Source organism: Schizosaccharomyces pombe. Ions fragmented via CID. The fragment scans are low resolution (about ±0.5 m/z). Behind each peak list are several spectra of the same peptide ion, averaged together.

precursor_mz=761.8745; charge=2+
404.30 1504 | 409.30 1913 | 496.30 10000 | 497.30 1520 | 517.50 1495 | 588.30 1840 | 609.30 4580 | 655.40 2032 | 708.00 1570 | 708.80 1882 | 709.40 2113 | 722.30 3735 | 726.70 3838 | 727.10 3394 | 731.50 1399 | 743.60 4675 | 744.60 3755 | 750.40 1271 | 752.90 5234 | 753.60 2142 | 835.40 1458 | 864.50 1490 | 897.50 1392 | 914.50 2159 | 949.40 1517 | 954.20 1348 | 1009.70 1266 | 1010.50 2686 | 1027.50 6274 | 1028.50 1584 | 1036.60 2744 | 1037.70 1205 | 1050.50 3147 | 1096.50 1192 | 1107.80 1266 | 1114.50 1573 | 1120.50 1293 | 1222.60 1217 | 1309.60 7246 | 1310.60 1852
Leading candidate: NVSDASNILLSM(+15.99)DK, probability 99%
Modifications: oxidation on M12
Formula: C62H107N17O25S
Monoisotopic mass: 1521.7345 Da
Matched intensity: 62%
Backbone bonds with an ion: 10 of 13
Protein's organism: Schizosaccharomyces pombe
Residues the ladder does not order: N1-V2, M12-K14
Peak annotations: 409.30 y3; 496.30 y4; 609.30 y5; 722.30 y6; 835.40 y7; 949.40 y8; 1036.60 y9; 1107.80 y10; 1222.60 y11; 1309.60 y12; 655.40 y12^2; 914.50 b9; 1027.50 b10; 1114.50 b11; 897.50 b9-NH3; 1010.50 b10-NH3; 1096.50 b11-H2O; 752.90 precursor-H2O^2; 497.30 y4+i; 1028.50 b10+i; 1037.70 y9+i; 1310.60 y12+i